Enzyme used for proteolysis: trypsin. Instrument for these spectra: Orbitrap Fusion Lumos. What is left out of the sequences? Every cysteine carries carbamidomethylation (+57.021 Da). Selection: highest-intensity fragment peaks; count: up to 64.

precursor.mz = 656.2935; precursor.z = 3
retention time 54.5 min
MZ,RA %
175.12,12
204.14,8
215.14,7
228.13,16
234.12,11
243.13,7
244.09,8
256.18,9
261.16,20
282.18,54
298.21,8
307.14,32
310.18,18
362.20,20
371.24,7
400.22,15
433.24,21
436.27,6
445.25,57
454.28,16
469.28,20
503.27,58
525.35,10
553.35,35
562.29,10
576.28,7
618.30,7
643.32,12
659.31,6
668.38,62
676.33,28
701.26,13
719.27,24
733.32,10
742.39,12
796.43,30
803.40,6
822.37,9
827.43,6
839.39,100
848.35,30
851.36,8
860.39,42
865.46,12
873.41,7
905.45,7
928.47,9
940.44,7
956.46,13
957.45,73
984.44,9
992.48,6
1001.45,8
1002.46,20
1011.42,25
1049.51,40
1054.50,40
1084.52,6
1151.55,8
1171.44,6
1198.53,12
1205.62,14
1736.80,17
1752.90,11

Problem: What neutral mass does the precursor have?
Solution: With 1.00728 as the proton mass, (m/z − 1.00728) × 3 = 1965.859 Da.

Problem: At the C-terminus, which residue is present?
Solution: K (lysine).

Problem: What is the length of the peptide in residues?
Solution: 16 residues in total.

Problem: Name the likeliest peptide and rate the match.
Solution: RVPTVDQCYDDDPVCK (99%)

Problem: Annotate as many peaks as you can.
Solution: 256.18 b2 | 307.14 y2 | 436.27 b4-H2O | 454.28 b4 | 503.27 y4 | 525.35 a5 | 553.35 b5 | 618.30 y5 | 668.38 b6 | 733.32 y6 | 796.43 b7 | 848.35 y7 | 928.47 a8 | 956.46 b8 | 1011.42 y8 | 1171.44 y9